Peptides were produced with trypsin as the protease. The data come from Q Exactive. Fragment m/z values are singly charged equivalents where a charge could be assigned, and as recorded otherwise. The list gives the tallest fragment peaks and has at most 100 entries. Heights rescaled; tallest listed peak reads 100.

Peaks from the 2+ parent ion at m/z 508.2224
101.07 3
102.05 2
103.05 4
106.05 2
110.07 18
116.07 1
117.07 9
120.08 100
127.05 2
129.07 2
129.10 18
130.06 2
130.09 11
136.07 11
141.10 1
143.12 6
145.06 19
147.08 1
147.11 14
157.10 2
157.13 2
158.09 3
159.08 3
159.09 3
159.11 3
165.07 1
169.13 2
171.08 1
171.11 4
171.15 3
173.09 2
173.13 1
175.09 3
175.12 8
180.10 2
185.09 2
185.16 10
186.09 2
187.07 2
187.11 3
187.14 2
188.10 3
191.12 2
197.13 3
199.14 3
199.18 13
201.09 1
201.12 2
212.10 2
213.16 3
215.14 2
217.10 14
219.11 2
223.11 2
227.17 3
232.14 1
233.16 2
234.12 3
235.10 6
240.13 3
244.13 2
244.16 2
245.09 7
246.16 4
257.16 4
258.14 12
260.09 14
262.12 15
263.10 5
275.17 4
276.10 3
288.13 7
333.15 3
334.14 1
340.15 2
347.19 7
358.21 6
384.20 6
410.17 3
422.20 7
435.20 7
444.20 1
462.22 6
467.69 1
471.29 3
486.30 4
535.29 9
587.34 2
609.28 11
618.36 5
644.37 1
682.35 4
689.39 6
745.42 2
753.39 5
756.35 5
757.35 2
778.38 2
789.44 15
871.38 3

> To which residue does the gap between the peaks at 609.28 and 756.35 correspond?
Between the peaks lies a gap of 147.07, matching phenylalanine (F), for which the residue mass is 147.07.

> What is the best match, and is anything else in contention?
SGDFFDAEK, probability 0.99

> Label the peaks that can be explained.
immonium E 102.05
a_2 117.07
immonium F 120.08
b_2-H2O 127.05
y_1-H2O 129.10
y_1-NH3 130.09
b_2 145.06
y_1 147.11
y_2-H2O 258.14
b_3 260.09
internal FDA 334.14
y_3 347.19
internal DFF 410.17
y_4-H2O 444.20
y_4 462.22
y_5 609.28
y_6 756.35
y_7 871.38

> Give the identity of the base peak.
The peak at m/z 120.08 belongs to immonium F, i.e. the immonium ion of phenylalanine.